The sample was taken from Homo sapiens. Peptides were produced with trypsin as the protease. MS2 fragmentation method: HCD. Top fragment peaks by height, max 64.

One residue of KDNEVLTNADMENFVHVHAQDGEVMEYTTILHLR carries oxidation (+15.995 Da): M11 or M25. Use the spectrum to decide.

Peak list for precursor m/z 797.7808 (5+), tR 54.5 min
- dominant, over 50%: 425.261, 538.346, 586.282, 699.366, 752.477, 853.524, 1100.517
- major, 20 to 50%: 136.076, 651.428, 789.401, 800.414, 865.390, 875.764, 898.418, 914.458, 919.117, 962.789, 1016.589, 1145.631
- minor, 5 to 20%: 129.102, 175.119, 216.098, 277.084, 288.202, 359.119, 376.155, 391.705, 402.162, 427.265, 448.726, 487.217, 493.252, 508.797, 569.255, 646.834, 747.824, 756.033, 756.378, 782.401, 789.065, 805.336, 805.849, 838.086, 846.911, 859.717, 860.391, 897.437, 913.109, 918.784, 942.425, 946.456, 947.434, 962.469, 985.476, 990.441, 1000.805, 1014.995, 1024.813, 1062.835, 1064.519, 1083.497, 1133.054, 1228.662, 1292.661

Position of the modification: M25. Written out: KDNEVLTNADMENFVHVHAQDGEVM[+15.9949]EYTTILHLR. b23+++ at 865.390, y22+++ at 875.764 and b24+++ at 898.418 can be matched with the modification on M25, but not with it on M11.

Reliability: 99%
Peak assignments:
853.524 y7+
699.366 b6+
752.477 y6+
538.346 y4+
586.282 b5+
1100.517 b10+
425.261 y3+
1016.589 y8+
136.076 imm Y
1145.631 y9+
651.428 y5+
800.414 b7+
919.117 y23+++ M+1
914.458 b8+
875.764 y22+++
898.418 b24+++
865.390 b23+++
789.401 y13++
288.202 y2+
990.441 b26+++
1292.661 y10+
782.401 b7-H2O+
487.217 b4+
175.119 y1+
493.252 b9++
1014.995 y17++
216.098 internal-TN
646.834 y10++
1000.805 y25+++
402.162 internal-TNAD
1083.497 b10-NH3+
277.084 internal-M[+15.9949]E
1228.662 y10-CH4SO+
962.469 y24+++
427.265 y7++
1064.519 y18++
391.705 b7-H2O++
1133.054 y19++
897.437 b8-NH3+
918.784 y23+++
947.434 b25+++
569.255 b5-NH3+
376.155 internal-EVM[+15.9949]
448.726 b8-H2O++
846.911 y14++
508.797 y8++
359.119 internal-DNE
946.456 y16++